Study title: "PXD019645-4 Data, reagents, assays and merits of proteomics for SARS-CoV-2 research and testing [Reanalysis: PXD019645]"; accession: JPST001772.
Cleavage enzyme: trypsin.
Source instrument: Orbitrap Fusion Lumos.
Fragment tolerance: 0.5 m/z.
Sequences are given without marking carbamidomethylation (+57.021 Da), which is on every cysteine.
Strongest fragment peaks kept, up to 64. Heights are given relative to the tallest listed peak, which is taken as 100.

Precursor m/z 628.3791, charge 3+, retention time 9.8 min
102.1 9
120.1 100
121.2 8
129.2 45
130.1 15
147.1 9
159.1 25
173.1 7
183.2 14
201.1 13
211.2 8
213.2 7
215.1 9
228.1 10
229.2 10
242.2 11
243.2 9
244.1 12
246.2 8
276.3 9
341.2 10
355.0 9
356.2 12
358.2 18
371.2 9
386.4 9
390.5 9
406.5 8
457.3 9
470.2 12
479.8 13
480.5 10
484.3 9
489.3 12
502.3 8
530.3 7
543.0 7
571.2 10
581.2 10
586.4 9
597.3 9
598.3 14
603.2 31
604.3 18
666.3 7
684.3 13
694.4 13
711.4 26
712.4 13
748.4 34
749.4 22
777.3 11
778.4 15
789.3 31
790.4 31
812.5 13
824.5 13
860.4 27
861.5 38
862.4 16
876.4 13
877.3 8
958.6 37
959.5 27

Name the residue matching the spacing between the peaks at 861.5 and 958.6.
The gap is 97.1, which matches proline (P), residue mass 97.1.

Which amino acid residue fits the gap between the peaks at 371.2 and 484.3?
Gap of 113.1 observed, consistent with residue mass 113.1 for leucine or isoleucine (L/I).

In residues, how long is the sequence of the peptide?
17 amino acid residues.

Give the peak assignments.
{"147.1": "y1", "748.4": "y7", "861.5": "y8", "958.6": "y9", "479.8": "y9^2", "530.3": "y10^2", "242.2": "b2", "371.2": "b3", "484.3": "b4", "711.4": "b6", "356.2": "b6^2", "824.5": "b7", "129.2": "y1-18", "586.4": "y5-18", "694.4": "b6-17", "597.3": "b5 or b11^2", "712.4": "b6 13C", "862.4": "y8 13C", "959.5": "y9 13C"}

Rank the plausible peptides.
LKEIINITPLGSSELKK (almost certain)

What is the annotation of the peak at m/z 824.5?
m/z 824.5, ion b7, the first 7 residues (LKEIINI), charge 1+.

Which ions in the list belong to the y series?
y1, y7, y8, y9 and y10.